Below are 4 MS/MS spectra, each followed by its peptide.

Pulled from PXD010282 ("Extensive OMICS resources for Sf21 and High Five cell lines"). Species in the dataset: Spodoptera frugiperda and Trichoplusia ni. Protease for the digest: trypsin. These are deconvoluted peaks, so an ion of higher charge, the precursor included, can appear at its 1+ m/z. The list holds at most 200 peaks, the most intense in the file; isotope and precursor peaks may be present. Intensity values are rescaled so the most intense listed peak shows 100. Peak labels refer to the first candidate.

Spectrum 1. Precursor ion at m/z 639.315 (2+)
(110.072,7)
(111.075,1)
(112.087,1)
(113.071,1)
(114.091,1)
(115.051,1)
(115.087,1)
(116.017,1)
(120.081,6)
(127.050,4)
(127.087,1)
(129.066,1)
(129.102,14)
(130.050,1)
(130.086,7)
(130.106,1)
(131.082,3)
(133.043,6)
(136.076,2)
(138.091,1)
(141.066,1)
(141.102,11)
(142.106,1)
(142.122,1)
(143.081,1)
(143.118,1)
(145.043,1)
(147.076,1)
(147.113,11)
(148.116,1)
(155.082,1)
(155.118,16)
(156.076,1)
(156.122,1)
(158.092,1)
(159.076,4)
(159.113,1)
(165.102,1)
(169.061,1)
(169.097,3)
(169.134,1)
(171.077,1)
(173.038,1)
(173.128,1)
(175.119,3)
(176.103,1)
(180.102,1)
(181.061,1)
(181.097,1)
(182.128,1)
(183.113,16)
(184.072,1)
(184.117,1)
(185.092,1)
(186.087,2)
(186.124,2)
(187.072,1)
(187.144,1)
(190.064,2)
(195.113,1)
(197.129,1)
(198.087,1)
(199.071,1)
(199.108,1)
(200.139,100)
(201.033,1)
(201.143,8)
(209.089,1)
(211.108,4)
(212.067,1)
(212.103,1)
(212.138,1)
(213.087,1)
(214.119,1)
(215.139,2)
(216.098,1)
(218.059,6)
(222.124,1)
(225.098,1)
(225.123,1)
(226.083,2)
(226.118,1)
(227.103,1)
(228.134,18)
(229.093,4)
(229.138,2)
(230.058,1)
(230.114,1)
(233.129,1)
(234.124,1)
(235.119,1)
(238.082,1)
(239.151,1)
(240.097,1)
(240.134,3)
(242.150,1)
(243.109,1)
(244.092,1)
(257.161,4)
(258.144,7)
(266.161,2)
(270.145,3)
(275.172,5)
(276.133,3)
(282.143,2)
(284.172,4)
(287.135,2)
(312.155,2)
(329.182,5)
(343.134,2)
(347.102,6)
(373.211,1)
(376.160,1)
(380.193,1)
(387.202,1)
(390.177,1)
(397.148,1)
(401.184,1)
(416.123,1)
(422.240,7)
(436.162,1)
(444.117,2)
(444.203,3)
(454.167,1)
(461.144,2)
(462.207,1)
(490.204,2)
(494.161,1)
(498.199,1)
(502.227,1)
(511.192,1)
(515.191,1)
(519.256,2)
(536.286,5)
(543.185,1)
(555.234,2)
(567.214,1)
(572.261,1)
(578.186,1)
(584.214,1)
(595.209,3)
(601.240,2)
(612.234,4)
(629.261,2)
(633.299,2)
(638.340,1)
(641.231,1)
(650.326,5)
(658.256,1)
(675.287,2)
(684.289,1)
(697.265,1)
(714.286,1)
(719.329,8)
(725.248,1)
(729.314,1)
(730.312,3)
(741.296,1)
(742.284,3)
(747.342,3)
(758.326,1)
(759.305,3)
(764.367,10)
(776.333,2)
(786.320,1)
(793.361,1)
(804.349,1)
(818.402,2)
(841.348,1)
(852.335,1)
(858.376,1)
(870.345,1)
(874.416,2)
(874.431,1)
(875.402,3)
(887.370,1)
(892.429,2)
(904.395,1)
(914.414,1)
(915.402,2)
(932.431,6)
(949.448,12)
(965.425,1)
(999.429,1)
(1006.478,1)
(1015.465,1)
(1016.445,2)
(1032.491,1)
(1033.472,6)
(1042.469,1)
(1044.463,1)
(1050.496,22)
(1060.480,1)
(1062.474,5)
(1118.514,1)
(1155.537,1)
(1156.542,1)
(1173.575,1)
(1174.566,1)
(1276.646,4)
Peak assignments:
- y1, 147.113
- y2, 275.172
- y3, 422.240
- y4, 536.286
- y5, 650.326
- y6, 764.367
- y7, 892.429
- y8, 949.448
- y9, 1050.496
- b2, 228.134
- b3, 329.182
- y1-H2O, 129.102
- y1-NH3, 130.086
- y2-H2O, 257.161
- y2-NH3, 258.144
- y4-NH3, 519.256
- y5-NH3, 633.299
- y6-NH3, 747.342
- y7-NH3, 875.402
- y8-NH3, 932.431
- y9-H2O, 1032.491
- y9-NH3, 1033.472
- b2-NH3, 211.108
- b3-NH3, 312.155
- a2, 200.139
- int TG-CO, 131.082
- int TG-H2O, 141.066
- int GQ-CO, 158.092
- int TG, 159.076
- int GQ, 186.087
- int IT-CO, 187.144
- int IT-H2O, 197.129
- int IT, 215.139
- int NN, 229.093
- int QN, 243.109
- int FQ, 276.133
- int TGQ, 287.135
- int NNN, 343.134
- int NNF, 376.160
- int NFQ, 390.177
- int NNNF, 490.204
- Imm-F, 120.081
- y1-H2O 13C, 130.106
- y1 13C, 148.116
- a2 13C, 201.143
- b2 13C, 229.138
What it could be:
#1 NITGQNNNFQK: confident, 99%

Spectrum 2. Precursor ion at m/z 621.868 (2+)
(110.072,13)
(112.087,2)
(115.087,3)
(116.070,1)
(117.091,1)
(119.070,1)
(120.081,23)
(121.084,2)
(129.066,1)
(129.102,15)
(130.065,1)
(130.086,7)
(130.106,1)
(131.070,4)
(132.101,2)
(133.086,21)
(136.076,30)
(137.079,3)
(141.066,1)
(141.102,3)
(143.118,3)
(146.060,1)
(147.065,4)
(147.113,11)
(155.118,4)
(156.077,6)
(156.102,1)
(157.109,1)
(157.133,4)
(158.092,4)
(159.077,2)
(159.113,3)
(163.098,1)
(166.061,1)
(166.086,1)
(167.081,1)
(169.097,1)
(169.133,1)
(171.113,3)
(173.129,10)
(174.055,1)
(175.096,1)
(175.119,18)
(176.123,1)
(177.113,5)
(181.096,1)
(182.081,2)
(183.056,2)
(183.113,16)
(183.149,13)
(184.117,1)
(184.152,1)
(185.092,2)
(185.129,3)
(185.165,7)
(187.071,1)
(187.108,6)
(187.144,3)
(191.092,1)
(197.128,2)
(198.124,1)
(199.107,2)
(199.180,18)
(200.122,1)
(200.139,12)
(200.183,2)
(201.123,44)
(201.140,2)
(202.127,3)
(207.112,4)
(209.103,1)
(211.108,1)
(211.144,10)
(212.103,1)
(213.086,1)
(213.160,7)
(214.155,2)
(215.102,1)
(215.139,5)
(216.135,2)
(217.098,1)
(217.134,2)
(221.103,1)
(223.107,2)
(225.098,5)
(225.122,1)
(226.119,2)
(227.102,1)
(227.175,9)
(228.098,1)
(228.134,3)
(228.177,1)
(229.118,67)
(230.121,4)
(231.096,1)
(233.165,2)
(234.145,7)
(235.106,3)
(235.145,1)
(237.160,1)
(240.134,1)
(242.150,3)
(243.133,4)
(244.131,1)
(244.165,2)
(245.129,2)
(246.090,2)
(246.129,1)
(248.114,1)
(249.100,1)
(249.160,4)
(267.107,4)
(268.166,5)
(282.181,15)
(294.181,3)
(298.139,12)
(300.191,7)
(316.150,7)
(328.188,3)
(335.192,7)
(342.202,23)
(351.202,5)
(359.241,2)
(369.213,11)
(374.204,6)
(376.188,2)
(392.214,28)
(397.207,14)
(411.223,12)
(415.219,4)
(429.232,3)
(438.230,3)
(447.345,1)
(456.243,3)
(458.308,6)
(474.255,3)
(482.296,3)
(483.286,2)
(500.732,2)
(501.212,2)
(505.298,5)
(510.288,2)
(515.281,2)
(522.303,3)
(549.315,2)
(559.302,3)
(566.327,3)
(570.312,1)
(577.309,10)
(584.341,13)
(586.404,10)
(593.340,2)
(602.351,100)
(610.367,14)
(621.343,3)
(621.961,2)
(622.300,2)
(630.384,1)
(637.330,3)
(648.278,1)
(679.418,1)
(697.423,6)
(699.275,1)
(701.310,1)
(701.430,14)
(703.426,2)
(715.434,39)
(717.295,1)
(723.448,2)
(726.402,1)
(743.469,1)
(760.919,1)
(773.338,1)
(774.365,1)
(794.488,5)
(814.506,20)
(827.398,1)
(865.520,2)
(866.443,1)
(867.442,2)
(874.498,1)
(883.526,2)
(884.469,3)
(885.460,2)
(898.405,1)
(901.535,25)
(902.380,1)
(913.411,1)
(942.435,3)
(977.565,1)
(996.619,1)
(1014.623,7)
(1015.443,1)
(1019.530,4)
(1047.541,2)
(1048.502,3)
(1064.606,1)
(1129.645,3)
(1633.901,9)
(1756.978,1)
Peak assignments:
- y1, 147.113
- y2, 234.145
- y3, 335.192
- y4, 392.214
- y5, 505.298
- y6, 602.351
- y7, 715.434
- y8, 814.506
- y9, 901.535
- y10, 1014.623
- y11, 1129.645
- b2, 229.118
- b3, 342.202
- b4, 429.232
- y1-H2O, 129.102
- y1-NH3, 130.086
- y2-H2O, 216.135
- y4-H2O, 374.204
- y6-H2O, 584.341
- y7-H2O, 697.423
- y9-H2O, 883.526
- b2-H2O, 211.108
- b4-H2O, 411.223
- b5-H2O, 510.288
- a2, 201.123
- int GT-H2O, 141.066
- int IG-CO, 143.118
- int GT, 159.077
- int SV-CO, 159.113
- int SV-H2O, 169.097
- int IG, 171.113
- int LP-CO, 183.149
- int VL-CO, 185.165
- int SV, 187.108
- int LP, 211.144
- int VL, 213.160
- int PIG, 268.166
- int LSV-H2O, 282.181
- int DLS-H2O, 298.139
- int LSV, 300.191
- int DLS, 316.150
- int PIGT, 369.213
- int DLSV, 415.219
- int PIGTS, 456.243
- y1-H2O 13C, 130.106
- int LP-CO 13C, 184.152
- a2 13C, 202.127
- b2 13C, 230.121
- y2 13C, 235.145
What it could be:
#1 LDLSVLPIGTSK: confident, 99%

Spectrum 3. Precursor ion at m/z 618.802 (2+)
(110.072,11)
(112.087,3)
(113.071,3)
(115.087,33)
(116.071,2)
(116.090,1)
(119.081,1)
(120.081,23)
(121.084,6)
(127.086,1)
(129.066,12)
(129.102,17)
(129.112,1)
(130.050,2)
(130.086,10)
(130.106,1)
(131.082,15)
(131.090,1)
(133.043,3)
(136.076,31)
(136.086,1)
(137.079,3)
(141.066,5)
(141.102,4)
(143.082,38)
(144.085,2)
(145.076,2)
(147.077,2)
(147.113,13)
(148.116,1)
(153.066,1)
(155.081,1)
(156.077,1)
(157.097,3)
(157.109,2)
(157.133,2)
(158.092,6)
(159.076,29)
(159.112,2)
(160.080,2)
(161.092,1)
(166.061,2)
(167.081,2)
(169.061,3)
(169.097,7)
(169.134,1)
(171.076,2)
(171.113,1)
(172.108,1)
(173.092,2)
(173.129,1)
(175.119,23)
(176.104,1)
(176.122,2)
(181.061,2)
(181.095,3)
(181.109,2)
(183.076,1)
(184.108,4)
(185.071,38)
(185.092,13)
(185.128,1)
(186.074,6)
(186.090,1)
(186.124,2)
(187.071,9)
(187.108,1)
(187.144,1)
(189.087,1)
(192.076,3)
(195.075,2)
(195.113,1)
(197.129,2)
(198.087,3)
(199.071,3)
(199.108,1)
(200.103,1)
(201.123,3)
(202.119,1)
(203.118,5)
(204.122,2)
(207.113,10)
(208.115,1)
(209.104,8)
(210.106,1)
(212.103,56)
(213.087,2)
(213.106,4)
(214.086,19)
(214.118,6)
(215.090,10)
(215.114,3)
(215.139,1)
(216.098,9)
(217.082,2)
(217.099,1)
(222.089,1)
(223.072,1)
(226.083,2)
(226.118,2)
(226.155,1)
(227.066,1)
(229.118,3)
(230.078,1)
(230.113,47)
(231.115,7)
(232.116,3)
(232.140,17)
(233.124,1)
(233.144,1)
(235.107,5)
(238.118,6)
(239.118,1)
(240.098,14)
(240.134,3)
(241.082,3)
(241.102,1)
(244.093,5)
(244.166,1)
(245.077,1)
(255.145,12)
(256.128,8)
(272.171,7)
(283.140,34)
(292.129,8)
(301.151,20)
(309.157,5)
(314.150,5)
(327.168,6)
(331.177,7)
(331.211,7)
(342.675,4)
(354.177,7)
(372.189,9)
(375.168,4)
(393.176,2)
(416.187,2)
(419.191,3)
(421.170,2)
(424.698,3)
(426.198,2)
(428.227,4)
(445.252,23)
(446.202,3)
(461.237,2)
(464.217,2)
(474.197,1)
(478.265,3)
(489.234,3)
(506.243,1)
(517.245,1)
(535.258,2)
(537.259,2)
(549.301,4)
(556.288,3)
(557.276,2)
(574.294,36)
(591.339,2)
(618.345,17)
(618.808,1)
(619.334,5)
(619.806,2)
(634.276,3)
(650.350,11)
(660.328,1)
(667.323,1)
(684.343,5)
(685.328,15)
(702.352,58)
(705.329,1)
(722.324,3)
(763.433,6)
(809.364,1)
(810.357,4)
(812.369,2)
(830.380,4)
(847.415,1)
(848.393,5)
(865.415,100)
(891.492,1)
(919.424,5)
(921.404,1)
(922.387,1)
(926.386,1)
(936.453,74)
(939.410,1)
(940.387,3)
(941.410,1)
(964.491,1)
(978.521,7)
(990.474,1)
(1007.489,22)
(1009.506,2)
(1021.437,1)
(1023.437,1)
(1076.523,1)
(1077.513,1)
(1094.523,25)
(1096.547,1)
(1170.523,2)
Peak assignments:
- y1, 175.119
- y2, 232.140
- y3, 331.211
- y4, 445.252
- y5, 574.294
- y6, 702.352
- y7, 865.415
- y8, 936.453
- y9, 1007.489
- y10, 1094.523
- b2, 143.082
- b3, 230.113
- b4, 301.151
- b5, 372.189
- y1-H2O, 157.109
- y1-NH3, 158.092
- y2-NH3, 215.114
- y4-NH3, 428.227
- y5-H2O, 556.288
- y6-H2O, 684.343
- y6-NH3, 685.328
- y6-H2O++, 342.675
- y7-NH3, 848.393
- y7-NH3++, 424.698
- y8-NH3, 919.424
- b3-H2O, 212.103
- b4-H2O, 283.140
- b5-H2O, 354.177
- b6-H2O, 517.245
- a2, 115.087
- a3, 202.119
- int VG-CO, 129.102
- int AS-CO, 131.082
- int AS-H2O, 141.066
- int VG, 157.097
- int AS, 159.076
- int NV-CO, 186.124
- int AY-CO, 207.113
- int NV, 214.118
- int EN-CO, 216.098
- int EN-H2O, 226.083
- int AY, 235.107
- int EN, 244.093
- int YQ, 292.129
- int SAAY, 393.176
- int YQE, 421.170
- Imm-R-NH3, 112.087
- Imm-R, 129.112
- Imm-Y, 136.076
- a2 13C, 116.090
- Imm-Y 13C, 137.079
- b2 13C, 144.085
- int AS 13C, 160.080
- y1 13C, 176.122
- int AY-CO 13C, 208.115
- b3-H2O 13C, 213.106
- int EN-CO 13C, 217.099
- b3 13C, 231.115
- y2 13C, 233.144
What it could be:
#1 AASAAYQENVGR: confident, 99%

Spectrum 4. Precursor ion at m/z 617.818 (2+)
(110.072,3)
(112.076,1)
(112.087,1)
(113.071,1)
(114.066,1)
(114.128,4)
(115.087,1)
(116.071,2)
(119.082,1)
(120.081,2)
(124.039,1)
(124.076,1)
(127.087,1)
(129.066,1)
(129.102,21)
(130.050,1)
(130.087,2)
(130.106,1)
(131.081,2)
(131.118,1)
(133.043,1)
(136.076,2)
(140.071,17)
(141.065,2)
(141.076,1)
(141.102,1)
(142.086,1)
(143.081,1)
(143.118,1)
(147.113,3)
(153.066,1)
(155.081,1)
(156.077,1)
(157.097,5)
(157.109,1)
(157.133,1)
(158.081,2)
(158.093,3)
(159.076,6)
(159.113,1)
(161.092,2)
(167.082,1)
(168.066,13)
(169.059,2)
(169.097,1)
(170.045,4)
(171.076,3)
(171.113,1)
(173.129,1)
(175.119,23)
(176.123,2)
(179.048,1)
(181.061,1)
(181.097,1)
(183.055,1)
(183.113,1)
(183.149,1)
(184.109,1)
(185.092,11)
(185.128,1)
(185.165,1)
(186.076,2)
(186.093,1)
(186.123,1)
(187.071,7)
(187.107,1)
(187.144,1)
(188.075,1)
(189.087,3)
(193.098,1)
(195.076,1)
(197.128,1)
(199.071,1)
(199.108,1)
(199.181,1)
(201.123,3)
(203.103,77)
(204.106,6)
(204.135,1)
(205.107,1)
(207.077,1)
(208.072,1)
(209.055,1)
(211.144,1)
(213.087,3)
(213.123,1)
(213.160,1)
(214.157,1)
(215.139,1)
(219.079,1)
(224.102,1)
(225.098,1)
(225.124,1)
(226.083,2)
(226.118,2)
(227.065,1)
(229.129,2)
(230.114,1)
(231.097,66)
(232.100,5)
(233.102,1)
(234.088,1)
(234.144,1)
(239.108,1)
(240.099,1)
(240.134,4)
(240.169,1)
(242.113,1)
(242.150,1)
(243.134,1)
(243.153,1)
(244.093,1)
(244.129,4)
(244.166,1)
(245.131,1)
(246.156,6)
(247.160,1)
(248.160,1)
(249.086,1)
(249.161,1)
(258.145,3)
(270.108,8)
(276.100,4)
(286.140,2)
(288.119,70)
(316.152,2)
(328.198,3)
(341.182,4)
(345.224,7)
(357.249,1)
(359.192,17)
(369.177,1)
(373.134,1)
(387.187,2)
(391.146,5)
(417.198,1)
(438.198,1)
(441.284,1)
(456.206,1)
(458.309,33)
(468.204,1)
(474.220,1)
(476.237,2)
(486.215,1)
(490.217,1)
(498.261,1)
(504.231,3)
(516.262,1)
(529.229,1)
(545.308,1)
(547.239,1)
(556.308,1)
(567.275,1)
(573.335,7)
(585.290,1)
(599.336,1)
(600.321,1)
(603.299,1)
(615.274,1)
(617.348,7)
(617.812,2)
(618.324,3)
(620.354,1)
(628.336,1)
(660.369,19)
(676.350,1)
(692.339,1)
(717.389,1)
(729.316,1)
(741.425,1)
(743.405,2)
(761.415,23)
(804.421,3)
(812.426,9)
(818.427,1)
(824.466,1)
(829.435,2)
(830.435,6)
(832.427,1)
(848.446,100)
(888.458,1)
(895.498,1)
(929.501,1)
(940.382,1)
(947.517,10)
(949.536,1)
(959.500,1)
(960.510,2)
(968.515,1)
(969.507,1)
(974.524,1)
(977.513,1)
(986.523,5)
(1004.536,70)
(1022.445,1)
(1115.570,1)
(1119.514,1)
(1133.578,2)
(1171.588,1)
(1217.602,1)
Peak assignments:
- y1, 175.119
- y2, 246.156
- y3, 345.224
- y4, 458.309
- y5, 573.335
- y6, 660.369
- y7, 761.415
- y8, 848.446
- y9, 947.517
- y10, 1004.536
- y11, 1133.578
- b2, 231.097
- b3, 288.119
- b4, 387.187
- b5, 474.220
- y1-H2O, 157.109
- y1-NH3, 158.093
- y2-NH3, 229.129
- y3-NH3, 328.198
- y4-NH3, 441.284
- y5-NH3, 556.308
- y7-H2O, 743.405
- y8-H2O, 830.435
- y9-H2O, 929.501
- y10-H2O, 986.523
- y11-H2O, 1115.570
- b2-H2O, 213.087
- b3-H2O, 270.108
- b4-H2O, 369.177
- b5-H2O, 456.206
- a2, 203.103
- a4, 359.192
- int GV-CO, 129.102
- int VA-CO, 143.118
- int GV, 157.097
- int EG-CO, 159.076
- int VS-CO, 159.113
- int ST-CO, 161.092
- int EG-H2O, 169.059
- int VS-H2O, 169.097
- int ST-H2O, 171.076
- int VA, 171.113
- int IV-CO, 185.165
- int EG, 187.071
- int VS, 187.107
- int ST, 189.087
- int IV, 213.160
- int GVS-H2O, 226.118
- int GVS, 244.129
- int EGV, 286.140
- int SDI, 316.152
- int STSD, 391.146
- int TSDI, 417.198
- Imm-R-NH3, 112.087
- int GV-CO 13C, 130.106
- y1 13C, 176.123
- int EG 13C, 188.075
- a2 13C, 204.106
- a2 13C2, 205.107
- b2 13C, 232.100
- b2 13C2, 233.102
- int GVS 13C, 245.131
- y2 13C, 247.160
What it could be:
#1 TEGVSTSDIVAR: confident, 99%